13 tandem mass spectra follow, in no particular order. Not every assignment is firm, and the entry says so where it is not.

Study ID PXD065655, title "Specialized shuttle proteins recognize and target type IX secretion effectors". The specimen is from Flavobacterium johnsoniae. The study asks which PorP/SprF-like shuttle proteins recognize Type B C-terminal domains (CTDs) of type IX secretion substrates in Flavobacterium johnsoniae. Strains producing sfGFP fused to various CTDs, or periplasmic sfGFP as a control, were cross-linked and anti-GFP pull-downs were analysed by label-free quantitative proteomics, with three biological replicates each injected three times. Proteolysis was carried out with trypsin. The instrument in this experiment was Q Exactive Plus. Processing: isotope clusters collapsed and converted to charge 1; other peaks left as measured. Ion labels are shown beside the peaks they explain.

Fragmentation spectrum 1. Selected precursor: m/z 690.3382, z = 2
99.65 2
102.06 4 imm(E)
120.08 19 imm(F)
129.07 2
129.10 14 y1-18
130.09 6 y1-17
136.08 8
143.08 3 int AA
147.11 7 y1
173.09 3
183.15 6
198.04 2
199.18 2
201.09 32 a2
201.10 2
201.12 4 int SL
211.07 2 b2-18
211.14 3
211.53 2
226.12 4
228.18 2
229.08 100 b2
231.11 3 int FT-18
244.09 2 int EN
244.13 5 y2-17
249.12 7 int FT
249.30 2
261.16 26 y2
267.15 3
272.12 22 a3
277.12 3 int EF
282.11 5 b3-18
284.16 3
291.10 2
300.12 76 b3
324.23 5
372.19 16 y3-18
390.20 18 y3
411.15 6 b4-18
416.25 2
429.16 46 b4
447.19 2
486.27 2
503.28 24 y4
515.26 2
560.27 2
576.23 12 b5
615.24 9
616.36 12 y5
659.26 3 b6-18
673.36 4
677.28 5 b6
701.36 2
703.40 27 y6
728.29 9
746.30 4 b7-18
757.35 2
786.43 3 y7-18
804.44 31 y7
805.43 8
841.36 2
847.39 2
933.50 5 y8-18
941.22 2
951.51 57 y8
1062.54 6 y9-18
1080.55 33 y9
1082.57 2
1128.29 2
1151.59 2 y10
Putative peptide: (fo)-EAAEFTSLLENK
Confidence: 0.90
Also possible: none found
Molecular formula: C60H94N14O23
Precursor error: +0.2 ppm
Bond coverage: 10 of 11
From protein: Thiol-disulfide isomerase or thioredoxin (SAMN05444388_101701, A0A1M5H5D7)
Protein's organism: Flavobacterium johnsoniae

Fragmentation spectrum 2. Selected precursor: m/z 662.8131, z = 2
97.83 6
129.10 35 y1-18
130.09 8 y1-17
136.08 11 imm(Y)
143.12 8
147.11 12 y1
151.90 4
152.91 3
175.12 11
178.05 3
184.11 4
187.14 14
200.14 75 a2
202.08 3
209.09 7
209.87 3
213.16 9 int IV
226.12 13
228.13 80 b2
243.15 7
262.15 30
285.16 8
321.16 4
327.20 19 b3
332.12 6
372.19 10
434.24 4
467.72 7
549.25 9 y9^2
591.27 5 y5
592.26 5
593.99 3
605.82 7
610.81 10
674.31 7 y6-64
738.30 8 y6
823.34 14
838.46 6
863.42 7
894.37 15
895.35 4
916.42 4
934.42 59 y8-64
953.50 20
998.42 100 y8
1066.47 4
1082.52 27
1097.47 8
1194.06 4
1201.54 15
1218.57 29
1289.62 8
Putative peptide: NIVPYM(ox)SGD(cam)QK
Confidence: 0.65
Also possible: none of these [0.35]

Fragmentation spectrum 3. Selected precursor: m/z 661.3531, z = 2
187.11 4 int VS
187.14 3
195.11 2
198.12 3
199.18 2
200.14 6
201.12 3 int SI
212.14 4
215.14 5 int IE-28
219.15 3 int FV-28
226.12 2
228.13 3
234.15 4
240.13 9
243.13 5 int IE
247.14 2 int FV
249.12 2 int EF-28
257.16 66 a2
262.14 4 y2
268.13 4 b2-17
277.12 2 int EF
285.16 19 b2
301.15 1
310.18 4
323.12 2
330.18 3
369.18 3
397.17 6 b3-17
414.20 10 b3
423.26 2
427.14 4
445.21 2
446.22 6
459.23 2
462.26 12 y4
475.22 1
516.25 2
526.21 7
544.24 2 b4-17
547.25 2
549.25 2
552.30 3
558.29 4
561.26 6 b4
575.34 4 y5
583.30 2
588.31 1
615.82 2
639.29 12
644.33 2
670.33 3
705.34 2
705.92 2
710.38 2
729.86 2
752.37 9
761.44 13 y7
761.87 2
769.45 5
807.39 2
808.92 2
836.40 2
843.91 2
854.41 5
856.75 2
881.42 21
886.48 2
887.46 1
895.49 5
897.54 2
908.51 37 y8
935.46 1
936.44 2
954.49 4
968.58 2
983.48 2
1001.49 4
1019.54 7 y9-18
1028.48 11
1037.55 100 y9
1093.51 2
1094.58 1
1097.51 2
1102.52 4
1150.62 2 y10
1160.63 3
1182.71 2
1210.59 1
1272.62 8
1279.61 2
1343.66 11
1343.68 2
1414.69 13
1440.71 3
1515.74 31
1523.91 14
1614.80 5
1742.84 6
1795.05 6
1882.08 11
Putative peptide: (cam)-NIEFVSISIDK
Confidence: 0.65
Also possible: none of these [0.35]

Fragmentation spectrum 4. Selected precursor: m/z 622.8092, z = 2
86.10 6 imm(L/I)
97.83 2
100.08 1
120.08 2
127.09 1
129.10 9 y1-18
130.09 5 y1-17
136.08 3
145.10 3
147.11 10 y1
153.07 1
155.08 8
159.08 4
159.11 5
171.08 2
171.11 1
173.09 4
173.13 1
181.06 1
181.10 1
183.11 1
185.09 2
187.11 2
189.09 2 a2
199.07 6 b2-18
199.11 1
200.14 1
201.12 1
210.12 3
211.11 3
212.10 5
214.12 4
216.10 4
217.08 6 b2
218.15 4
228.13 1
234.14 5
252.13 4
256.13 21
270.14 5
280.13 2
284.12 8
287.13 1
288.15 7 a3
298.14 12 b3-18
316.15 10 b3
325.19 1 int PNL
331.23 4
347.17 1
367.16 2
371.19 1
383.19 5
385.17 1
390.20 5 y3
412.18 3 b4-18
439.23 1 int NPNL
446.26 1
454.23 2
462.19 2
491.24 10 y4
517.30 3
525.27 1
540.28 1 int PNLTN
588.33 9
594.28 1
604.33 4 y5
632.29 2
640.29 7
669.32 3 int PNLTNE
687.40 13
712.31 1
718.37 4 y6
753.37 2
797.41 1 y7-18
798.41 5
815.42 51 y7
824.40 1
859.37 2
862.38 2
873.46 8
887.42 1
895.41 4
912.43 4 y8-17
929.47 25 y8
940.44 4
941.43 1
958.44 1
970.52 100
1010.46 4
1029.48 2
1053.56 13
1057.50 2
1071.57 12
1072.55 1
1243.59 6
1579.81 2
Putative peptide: (fo)-STVNPNLTNEK
Confidence: 0.55
Also possible: S(fo)TVNPNLTNEK [0.25]; ST(fo)VNPNLTNEK [0.10]
Localization is not certain.

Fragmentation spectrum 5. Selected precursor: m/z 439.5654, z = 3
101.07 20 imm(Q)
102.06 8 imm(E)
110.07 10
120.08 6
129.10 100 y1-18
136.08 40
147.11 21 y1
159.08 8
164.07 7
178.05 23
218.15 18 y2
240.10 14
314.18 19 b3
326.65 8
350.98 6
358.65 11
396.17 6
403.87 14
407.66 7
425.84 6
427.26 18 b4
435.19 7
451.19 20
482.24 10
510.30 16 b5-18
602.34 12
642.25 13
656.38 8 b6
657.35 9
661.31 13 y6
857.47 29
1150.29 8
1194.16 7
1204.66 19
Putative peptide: (cam)-KGALTQEQADAK
Confidence: 0.25
Also possible: K(cam)GALTQEQADAK [0.05]; none of these [0.70]
Localization is not certain.

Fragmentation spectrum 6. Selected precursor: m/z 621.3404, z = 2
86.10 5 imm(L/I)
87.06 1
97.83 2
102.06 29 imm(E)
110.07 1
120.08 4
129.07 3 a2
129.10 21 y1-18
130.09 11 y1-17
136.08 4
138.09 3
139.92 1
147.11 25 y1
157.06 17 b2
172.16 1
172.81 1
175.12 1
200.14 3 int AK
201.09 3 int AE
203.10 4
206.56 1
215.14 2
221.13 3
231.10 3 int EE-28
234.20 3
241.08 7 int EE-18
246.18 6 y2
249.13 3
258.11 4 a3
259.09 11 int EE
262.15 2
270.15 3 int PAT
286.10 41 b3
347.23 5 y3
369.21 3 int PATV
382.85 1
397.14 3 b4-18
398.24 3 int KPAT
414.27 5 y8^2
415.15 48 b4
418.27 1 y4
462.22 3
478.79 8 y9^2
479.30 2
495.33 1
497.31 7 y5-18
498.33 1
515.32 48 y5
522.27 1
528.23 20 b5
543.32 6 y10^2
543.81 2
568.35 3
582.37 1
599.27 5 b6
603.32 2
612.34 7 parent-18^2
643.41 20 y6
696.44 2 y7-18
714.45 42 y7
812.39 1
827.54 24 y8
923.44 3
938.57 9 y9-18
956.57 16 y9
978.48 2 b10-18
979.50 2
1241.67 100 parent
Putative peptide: (fo)-GAEELAKPATVK
Confidence: 0.90
Also possible: none found
Molecular formula: C54H92N14O19
Precursor error: -0.1 ppm
Bond coverage: 10 of 11
From protein: Tetratricopeptide repeat-containing protein (SAMN05444388_1117, A0A1M5T6F1)
Protein's organism: Flavobacterium johnsoniae

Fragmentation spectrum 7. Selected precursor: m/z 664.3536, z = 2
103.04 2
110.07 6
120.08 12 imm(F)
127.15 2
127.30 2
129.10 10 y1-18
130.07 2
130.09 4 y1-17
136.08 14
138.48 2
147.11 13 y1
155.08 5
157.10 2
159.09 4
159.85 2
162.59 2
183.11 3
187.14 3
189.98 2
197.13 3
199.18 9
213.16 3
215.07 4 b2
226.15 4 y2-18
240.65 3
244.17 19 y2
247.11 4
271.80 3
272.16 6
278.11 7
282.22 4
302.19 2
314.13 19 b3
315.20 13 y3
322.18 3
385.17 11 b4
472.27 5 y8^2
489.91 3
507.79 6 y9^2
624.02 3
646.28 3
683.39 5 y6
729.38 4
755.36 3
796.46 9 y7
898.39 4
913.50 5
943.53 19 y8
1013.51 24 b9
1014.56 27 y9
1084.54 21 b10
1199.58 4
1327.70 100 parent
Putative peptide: (fo)-GEVAFLRPDAPK
Confidence: 0.85
Also possible: none of these [0.15]
Molecular formula: C60H94N16O18
Precursor error: -0.4 ppm
Bond coverage: 8 of 11

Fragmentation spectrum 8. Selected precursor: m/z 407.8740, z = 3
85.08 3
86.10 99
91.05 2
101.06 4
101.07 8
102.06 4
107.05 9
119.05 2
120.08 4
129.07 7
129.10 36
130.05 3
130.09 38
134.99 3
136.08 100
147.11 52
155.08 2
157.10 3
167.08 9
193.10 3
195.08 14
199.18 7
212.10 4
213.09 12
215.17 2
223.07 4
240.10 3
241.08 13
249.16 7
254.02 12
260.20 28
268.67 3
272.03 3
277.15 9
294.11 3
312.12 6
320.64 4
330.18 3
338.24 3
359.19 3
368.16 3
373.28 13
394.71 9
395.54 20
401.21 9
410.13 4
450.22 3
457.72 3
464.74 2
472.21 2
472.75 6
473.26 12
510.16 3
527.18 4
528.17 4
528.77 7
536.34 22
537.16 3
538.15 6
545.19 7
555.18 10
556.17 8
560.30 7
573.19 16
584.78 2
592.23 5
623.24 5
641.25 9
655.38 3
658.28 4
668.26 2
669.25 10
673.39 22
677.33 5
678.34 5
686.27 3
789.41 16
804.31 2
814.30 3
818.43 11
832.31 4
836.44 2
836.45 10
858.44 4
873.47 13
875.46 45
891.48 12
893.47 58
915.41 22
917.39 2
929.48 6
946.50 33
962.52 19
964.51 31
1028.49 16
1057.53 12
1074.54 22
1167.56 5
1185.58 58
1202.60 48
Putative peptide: unassigned

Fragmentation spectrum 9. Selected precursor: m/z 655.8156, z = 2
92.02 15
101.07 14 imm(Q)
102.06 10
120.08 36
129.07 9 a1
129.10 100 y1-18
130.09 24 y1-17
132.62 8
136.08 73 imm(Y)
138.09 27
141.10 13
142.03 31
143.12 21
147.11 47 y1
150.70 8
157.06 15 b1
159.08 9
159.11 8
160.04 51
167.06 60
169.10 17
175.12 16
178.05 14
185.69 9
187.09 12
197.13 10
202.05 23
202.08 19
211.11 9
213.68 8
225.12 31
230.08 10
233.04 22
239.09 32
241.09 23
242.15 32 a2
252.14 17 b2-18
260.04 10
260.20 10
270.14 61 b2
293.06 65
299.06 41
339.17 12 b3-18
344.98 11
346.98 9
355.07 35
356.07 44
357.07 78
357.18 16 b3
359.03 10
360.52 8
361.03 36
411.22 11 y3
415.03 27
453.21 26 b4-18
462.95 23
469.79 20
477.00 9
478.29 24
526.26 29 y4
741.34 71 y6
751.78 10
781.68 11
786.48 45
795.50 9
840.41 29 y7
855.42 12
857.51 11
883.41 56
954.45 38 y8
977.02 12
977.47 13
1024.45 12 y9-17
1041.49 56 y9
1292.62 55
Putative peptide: (fo)-QLSNVNTDTYK
Confidence: 0.90
Also possible: none found
Molecular formula: C55H87N15O22
Precursor error: +1.2 ppm
Bond coverage: 8 of 10

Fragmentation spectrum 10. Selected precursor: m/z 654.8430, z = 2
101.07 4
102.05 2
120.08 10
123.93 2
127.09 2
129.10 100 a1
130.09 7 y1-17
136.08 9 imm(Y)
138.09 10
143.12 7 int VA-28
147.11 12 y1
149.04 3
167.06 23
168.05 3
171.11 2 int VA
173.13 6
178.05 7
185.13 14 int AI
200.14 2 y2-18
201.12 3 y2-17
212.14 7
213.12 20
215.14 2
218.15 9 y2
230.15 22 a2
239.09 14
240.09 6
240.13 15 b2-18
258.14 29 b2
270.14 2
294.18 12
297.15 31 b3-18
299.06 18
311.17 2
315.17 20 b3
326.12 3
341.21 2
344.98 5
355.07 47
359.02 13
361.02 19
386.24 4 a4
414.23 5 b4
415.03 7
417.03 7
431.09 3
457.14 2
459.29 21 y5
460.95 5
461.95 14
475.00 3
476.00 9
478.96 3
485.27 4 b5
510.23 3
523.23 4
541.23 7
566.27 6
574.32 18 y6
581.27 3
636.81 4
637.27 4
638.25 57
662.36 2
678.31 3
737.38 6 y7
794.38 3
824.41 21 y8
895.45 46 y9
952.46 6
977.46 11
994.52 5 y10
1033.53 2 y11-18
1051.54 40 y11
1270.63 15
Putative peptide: (carb)-ITGVASYDGAIAK
Confidence: 0.70
Also possible: none of these [0.30]

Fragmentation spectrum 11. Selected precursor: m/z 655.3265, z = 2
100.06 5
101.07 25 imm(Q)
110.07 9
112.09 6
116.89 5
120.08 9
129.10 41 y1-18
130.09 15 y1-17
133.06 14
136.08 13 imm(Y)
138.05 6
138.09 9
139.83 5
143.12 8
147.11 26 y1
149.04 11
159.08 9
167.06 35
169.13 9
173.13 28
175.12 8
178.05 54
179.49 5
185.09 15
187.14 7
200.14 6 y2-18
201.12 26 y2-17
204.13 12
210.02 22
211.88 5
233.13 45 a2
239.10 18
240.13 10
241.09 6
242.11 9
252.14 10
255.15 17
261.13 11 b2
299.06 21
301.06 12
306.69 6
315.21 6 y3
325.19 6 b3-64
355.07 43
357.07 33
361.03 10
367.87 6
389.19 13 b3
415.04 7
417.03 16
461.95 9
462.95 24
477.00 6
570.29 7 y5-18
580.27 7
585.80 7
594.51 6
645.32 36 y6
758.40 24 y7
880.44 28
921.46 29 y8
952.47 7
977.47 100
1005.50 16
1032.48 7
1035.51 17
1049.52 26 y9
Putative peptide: M(ox)LQYIGE(cam)SPAK
Confidence: 0.70
Also possible: none of these [0.30]

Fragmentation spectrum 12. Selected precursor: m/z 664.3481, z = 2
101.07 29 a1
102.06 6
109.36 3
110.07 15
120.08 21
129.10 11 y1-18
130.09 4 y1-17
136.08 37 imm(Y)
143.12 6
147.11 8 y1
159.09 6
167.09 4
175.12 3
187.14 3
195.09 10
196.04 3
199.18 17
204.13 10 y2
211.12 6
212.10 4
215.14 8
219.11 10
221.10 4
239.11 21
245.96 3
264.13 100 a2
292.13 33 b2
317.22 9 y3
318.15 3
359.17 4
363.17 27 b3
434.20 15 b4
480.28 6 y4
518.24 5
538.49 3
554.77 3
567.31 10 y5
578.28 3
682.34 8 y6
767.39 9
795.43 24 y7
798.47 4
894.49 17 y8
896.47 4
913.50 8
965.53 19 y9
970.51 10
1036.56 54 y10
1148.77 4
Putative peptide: (cam)-AYAAVIDSYLGK
Confidence: 0.65
Also possible: none of these [0.35]

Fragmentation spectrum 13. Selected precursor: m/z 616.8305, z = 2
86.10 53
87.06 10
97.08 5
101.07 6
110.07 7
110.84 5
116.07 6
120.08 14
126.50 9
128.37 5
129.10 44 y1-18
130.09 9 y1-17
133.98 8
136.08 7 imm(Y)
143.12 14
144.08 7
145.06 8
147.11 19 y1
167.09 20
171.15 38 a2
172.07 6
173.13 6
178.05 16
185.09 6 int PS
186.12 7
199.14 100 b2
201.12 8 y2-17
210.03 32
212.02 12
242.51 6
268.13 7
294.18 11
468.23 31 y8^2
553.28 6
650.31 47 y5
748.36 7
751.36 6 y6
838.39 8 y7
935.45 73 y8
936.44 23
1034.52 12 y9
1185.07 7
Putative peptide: VVVPSTPYD(cam)AK
Confidence: 0.70
Also possible: none of these [0.30]